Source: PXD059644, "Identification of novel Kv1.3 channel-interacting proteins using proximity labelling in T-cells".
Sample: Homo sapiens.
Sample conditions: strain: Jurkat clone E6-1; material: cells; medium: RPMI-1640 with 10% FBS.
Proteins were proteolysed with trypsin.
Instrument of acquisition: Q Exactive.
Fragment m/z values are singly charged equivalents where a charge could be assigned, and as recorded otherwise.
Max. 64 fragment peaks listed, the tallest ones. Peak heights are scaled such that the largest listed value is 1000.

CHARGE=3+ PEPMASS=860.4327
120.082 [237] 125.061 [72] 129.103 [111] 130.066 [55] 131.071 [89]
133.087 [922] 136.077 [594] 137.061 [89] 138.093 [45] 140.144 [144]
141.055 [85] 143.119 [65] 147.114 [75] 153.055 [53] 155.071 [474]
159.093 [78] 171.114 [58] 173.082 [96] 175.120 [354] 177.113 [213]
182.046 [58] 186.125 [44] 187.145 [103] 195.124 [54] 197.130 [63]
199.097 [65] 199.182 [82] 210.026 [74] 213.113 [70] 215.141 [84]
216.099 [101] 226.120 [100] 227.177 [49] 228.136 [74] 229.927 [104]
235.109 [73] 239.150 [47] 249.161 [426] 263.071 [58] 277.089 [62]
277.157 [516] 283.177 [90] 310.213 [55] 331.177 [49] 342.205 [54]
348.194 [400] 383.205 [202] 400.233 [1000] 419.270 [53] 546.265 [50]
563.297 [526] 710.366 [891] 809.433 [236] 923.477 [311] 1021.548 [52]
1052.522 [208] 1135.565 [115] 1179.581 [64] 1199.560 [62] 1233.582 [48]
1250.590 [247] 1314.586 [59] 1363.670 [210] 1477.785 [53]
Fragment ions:
175.120  y1 +R
400.233  y3 +PQ
563.297  y4 +Y
710.366  y5 +F
809.433  y6 +V
923.477  y7 +N
1052.522  y8 +E
1199.560  y9 +M(+15.99)
1314.586  y10 +D
277.157  b2 +LY
348.194  b3 +A
383.205  y3-NH3
546.265  y4-NH3
1135.565  y9-CH4SO
1250.590  y10-CH4SO
1363.670  y11-CH4SO
1021.548  b9-H2O
249.161  a2
143.119  AV-CO internal
171.114  AV internal
187.145  LT-CO internal
197.130  LT-H2O internal
199.182  LL-CO internal
215.141  LT internal
216.099  QS internal
226.120  PQ internal
227.177  LL internal
228.136  VQ internal
235.109  YA internal
263.071  DM(+15.99) internal
277.089  M(+15.99)E internal
342.205  LLD internal
120.082  imm F
136.077  imm Y
Top candidate: LYAVQSYLTLLDM(+15.99)ENVFYPQR - confident
PTMs: oxidation on M13 | Mass error: -0.6 ppm | Bonds covered: 11 of 20 | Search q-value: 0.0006